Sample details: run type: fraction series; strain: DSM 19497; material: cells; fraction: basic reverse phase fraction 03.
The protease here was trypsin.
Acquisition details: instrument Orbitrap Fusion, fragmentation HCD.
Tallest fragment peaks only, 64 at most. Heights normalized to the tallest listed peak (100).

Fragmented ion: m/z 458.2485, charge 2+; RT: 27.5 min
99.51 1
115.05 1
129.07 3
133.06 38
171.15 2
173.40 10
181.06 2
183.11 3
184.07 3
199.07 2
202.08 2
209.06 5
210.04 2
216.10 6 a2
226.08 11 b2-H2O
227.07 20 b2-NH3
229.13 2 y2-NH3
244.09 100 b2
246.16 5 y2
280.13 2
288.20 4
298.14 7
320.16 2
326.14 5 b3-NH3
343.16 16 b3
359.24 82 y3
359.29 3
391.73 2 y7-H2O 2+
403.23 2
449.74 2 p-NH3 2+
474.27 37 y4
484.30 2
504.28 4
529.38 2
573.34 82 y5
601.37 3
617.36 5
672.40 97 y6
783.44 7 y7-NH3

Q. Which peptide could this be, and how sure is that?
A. DQVVDLRA
Confidence in the match: 0.99

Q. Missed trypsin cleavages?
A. 1 missed: after R7.